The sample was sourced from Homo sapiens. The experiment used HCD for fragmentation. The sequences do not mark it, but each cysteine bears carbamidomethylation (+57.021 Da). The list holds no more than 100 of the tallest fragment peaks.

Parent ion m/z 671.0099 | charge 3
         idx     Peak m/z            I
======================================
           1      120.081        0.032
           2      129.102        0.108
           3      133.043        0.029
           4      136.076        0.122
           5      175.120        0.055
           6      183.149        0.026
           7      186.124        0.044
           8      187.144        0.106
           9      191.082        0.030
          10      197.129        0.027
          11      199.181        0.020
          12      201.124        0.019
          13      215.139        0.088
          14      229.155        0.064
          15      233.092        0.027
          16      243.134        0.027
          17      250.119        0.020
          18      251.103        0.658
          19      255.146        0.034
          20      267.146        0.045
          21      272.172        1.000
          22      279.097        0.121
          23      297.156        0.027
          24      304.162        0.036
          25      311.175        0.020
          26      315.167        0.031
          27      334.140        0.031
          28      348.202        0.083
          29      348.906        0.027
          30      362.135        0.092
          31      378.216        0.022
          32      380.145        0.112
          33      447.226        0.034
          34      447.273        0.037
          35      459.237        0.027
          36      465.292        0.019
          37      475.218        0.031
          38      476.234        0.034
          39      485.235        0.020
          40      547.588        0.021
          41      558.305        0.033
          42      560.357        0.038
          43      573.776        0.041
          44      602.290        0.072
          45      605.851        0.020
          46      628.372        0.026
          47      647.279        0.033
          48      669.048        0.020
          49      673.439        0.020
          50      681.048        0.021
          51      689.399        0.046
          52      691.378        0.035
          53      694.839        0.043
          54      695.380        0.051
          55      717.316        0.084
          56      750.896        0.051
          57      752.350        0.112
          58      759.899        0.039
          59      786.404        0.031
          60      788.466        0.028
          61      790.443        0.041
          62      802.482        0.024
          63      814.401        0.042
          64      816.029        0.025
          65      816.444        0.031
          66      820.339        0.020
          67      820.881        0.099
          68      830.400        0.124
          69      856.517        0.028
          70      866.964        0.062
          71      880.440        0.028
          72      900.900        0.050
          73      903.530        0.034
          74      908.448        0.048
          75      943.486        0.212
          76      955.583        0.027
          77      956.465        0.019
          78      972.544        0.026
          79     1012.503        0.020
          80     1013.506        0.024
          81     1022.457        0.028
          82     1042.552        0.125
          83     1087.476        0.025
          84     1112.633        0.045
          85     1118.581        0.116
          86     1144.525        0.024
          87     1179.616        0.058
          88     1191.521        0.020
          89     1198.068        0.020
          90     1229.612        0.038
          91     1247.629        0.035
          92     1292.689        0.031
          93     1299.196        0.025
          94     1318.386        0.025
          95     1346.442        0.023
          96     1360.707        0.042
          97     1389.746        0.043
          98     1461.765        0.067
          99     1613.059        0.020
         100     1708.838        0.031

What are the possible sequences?
DYTLEPLHVLLDSQDPR (confidence 99%)

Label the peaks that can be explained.
175.12,y1
272.17,y2
602.29,y5
717.32,y6
830.40,y7
943.49,y8
1042.55,y9
1179.62,y10
1292.69,y11
1389.75,y12
695.38,y12++
759.90,y13++
816.44,y14++
866.96,y15++
279.10,b2
380.15,b3
485.24,b8++
255.15,y2-NH3
750.90,y13-H2O++
362.14,b3-H2O
475.22,b4-H2O
814.40,b7-H2O
476.23,b8-H2O++
251.10,a2
187.14,int. TL-CO
197.13,int. TL-H2O
215.14,int. TL
243.13,int. LE
348.20,int. PLH
447.27,int. PLHV
560.36,int. PLHVL
673.44,int. PLHVLL
136.08,imm Y

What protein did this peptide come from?
Perforin-1 (PRF1, P14222), residues 340 to 356.

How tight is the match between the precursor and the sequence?
Error in ppm: +1.0 (calculated m/z 671.0092).

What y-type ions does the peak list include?
y1, y2, y5, y6, y7, y8, y9, y10, y11, y12, y13, y14 and y15.